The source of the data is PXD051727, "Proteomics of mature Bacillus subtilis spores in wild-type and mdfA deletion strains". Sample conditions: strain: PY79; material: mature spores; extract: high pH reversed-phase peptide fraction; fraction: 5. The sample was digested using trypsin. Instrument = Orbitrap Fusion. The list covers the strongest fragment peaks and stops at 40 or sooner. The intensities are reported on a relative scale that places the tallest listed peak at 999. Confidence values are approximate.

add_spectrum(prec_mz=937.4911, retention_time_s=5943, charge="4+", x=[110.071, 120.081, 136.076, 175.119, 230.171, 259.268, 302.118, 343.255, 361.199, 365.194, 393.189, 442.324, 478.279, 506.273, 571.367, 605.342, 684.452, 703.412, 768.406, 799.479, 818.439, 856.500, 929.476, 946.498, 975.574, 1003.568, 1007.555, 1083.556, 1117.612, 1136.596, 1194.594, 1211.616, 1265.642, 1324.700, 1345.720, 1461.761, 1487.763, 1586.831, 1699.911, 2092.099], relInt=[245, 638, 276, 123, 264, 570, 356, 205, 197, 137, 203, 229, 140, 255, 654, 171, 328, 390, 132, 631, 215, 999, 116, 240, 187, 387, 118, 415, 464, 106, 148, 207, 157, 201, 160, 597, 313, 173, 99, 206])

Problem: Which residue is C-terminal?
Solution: R, arginine.

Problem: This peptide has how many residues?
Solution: A total of 31 residues.

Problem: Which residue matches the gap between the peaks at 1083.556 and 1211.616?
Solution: Difference 128.060, in line with glutamine (Q) (residue mass 128.059).

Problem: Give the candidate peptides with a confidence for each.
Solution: [+229.1629]-IVEIN[+0.9840]GFNIDFYPTGHLVYIQHQDTTGVIGR (confidence 99%)

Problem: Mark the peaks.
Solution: 856.500 b6; 571.367 b3; 120.081 imm. F; 799.479 b5; 1117.612 b8; 1083.556 y10; 703.412 y7; 1003.568 b7; 684.452 b4; 1487.763 y13; 136.076 imm. Y; 230.171 tag ion; 506.273 PTGHL internal; 110.071 imm. H; 946.498 y9; 442.324 b2; 818.439 y8; 1211.616 y11; 2092.099 y19; 343.255 b1; 393.189 PTGH internal; 1324.700 y12; 975.574 a7; 1586.831 y14; 605.342 PTGHLV internal; 1345.720 b10; 1194.594 y11-17; 175.119 y1; 929.476 y9-17; 1699.911 y15

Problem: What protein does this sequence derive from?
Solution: D-3-phosphoglycerate dehydrogenase (serA, P35136), residues 436 to 466.

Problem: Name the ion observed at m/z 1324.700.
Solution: m/z 1324.700 represents y12, namely the last 12 residues (IQHQDTTGVIGR), charge 1+.

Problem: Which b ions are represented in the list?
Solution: b1, b2, b3, b4, b5, b6, b7, b8 and b10.